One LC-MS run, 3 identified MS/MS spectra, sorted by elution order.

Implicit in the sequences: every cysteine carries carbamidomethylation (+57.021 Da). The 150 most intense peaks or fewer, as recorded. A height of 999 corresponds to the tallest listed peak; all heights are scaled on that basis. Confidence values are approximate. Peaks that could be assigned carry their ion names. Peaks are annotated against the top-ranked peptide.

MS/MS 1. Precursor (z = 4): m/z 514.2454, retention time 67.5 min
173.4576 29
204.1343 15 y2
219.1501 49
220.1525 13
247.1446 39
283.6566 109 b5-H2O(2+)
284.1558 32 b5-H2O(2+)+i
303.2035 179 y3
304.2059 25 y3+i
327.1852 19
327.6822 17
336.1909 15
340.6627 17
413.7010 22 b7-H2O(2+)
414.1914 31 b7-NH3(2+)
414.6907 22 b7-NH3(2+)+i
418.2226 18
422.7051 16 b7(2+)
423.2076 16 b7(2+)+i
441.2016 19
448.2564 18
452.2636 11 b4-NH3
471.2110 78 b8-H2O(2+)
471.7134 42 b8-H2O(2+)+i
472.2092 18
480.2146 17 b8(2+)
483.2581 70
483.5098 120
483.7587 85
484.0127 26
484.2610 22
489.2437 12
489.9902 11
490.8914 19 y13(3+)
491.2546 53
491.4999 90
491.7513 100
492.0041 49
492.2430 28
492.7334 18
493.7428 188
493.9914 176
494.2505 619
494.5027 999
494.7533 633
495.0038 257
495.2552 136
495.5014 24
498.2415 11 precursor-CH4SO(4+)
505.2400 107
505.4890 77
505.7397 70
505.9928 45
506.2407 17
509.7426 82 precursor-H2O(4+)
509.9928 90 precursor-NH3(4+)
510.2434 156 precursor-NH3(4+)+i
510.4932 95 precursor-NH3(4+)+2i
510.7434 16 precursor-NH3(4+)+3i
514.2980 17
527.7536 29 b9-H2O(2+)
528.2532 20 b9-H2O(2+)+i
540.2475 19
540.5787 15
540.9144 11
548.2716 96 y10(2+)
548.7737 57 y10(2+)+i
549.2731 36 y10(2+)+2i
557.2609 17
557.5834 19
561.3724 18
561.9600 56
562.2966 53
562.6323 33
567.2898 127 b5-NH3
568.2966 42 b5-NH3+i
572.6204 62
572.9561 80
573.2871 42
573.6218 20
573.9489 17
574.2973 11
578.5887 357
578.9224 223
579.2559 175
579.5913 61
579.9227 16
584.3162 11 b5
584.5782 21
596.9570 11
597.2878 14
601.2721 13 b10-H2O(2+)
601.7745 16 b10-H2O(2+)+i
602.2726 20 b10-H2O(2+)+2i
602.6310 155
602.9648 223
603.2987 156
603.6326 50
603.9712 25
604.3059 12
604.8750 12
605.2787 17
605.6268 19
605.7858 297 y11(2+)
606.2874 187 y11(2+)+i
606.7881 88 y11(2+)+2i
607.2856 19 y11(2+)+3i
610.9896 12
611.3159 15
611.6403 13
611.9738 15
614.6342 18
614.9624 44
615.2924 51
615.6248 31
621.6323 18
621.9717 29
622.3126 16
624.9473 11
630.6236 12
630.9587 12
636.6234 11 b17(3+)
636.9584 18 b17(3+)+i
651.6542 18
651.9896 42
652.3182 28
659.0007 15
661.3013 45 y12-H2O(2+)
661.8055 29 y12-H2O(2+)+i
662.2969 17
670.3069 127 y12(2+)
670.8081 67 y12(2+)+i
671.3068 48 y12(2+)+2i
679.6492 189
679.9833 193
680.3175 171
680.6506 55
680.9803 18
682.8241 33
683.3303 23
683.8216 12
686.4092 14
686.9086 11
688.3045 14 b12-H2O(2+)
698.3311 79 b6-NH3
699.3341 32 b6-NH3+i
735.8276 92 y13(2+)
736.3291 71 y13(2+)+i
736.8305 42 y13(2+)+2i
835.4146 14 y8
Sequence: QLRADMEDLM[+15.9949]SSKDDVGK (99%)
Modified residues: oxidation on M10
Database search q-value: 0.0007

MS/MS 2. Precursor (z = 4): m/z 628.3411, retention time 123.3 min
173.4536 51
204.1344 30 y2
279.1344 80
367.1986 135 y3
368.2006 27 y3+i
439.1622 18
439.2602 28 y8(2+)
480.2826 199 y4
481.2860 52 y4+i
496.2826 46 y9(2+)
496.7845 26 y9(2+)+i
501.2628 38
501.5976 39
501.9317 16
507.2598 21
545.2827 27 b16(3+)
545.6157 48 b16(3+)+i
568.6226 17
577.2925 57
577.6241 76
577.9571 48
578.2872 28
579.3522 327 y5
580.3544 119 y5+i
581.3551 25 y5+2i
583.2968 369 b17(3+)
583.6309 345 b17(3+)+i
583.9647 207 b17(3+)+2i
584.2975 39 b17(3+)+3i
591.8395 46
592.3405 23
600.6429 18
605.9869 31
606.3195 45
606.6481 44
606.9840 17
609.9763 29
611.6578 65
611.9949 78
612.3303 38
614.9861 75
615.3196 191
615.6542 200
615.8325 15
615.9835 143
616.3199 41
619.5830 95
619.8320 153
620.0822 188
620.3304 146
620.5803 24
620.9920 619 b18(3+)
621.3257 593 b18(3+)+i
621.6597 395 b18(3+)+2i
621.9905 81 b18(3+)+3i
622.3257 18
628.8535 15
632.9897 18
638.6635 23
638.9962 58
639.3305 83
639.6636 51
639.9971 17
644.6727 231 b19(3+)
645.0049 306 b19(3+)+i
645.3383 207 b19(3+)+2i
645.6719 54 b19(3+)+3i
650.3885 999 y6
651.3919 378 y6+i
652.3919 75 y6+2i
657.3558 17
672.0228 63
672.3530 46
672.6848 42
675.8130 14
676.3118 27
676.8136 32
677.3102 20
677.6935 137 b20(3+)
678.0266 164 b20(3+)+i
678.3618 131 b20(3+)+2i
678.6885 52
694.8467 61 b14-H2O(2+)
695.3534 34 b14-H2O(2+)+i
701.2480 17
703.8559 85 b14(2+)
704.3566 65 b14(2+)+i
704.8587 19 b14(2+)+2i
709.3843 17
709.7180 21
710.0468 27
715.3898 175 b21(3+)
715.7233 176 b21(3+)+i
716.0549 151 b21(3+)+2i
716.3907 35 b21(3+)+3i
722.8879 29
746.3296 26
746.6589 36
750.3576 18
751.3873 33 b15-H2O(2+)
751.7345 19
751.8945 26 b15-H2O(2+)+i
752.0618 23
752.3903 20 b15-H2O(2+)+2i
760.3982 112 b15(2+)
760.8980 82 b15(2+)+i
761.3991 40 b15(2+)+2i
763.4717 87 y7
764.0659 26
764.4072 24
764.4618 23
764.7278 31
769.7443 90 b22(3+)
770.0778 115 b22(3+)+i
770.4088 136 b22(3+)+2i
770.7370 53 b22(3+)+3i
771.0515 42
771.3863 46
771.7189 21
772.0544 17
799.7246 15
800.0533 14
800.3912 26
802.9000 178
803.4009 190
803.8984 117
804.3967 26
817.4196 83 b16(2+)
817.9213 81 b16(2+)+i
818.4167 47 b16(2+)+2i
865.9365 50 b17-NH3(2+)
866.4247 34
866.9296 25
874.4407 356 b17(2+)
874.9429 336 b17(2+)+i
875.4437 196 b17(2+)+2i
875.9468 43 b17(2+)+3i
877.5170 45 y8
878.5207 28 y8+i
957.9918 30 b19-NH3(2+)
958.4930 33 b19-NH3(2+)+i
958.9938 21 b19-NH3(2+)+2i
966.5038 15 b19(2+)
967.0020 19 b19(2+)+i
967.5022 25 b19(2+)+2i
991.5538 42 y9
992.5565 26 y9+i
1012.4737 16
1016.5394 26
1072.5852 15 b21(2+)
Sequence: ESTLGRDHPAVAATLNNLAVLYGK (90%)
Modified residues: none
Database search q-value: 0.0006

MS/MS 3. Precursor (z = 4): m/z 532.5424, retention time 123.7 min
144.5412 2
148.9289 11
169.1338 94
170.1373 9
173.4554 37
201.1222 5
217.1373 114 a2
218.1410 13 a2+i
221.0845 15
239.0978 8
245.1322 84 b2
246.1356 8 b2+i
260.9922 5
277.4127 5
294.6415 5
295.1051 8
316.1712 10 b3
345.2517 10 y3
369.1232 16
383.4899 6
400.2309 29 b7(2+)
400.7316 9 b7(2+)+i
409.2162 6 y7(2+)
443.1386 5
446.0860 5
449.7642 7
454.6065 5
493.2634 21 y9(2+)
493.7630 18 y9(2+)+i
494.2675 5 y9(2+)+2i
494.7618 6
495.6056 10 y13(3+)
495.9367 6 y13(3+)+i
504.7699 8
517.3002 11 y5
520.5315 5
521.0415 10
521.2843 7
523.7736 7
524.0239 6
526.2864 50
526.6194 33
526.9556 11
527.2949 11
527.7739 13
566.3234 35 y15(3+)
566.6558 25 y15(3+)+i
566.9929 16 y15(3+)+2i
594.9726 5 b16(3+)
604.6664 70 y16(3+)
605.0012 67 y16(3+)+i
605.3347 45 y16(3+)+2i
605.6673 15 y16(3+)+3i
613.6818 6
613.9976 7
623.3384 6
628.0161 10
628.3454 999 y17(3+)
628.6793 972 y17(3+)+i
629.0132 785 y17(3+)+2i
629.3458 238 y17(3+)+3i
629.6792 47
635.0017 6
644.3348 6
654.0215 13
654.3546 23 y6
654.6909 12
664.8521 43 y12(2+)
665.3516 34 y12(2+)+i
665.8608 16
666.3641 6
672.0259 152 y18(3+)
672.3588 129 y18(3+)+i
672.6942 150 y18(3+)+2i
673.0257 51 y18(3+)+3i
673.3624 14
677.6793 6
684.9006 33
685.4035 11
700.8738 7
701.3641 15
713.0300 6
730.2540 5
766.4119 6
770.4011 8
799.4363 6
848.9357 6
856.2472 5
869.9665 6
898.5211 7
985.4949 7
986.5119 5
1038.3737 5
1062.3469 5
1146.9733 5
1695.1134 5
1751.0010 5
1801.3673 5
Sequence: LMADVLRPFVPAYHGDVVK (99%)
Modified residues: none
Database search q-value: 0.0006

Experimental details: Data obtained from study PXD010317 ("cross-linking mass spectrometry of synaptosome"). The biological material was derived from Mus musculus. Recorded for this sample: run type: fraction series; strain: C57BL/6; material: cerebellum; extract: synaptosome fraction; treatment: DSSO cross-linking; fraction: SCX fraction 18. Peptides were generated by digestion with trypsin. Fragment spectra were generated by CID and measured on LTQ Orbitrap Elite.